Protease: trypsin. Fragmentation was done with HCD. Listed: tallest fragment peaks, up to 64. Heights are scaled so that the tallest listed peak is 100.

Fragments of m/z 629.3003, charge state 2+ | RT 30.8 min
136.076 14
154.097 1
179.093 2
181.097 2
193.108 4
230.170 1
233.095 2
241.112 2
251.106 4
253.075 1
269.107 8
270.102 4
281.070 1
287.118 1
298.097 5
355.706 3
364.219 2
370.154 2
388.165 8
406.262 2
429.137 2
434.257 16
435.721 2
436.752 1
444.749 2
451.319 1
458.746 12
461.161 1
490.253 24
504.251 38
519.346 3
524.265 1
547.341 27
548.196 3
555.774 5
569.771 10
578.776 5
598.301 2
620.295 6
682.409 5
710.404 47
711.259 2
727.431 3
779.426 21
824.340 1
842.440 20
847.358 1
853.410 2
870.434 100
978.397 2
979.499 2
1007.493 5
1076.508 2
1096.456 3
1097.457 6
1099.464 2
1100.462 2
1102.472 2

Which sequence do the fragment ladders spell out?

For the precursor at m/z 629.3003 in charge state 2+, the neutral mass is 1256.586 Da.

Take water plus a proton (19.018) as the start and read the y series from the C-terminus:
y2 251.106: +232.088 = tentatively M + T, order unknown
y3 388.165: +137.059 = H
y4 548.196: +160.031 = C(+57.02)
y5 711.259: +163.063 = Y
y6 824.340: +113.081 = L/I
Intact peptide (MH+) less the final y ion: 433.25 = E with the terminal +304.21

Reading the b ions from the N-terminus, with a proton (1.007) as the start:
b1 434.257: +433.250 = E with the terminal +304.21
b2 547.341: +113.084 = L/I
b3 710.404: +163.063 = Y
b4 870.434: +160.030 = C(+57.02)
b5 1007.493: +137.059 = H
From the last b ion up to MH+ less water: 232.09 = tentatively M + T, order unknown

That gives [TMTpro]-ELYC[Carbamidomethyl]H<232.088>; these steps do not settle the rest. Each L may be isoleucine.

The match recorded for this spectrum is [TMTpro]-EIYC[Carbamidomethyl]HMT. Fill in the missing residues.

- MT: calculated 232.088, observed 232.088
Its calculated mass is 1256.585 Da, and the precursor gives 1256.586.

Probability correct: 0.99
Ion assignments: [(251.106, "y2"), (388.165, "y3"), (548.196, "y4"), (711.259, "y5"), (824.340, "y6"), (434.257, "b1"), (547.341, "b2"), (710.404, "b3"), (870.434, "b4"), (1007.493, "b5"), (504.251, "b5(2+)"), (569.771, "b6(2+)"), (233.095, "y2-H2O"), (370.154, "y3-H2O"), (406.262, "a1"), (519.346, "a2"), (682.409, "a3"), (842.440, "a4"), (979.499, "a5"), (620.295, "precursor-H2O(2+)"), (241.112, "int HM-CO"), (269.107, "int HM"), (270.102, "int C[Carbamidomethyl]H-CO"), (298.097, "int C[Carbamidomethyl]H"), (429.137, "int C[Carbamidomethyl]HM"), (461.161, "int YC[Carbamidomethyl]H"), (136.076, "Imm-Y")]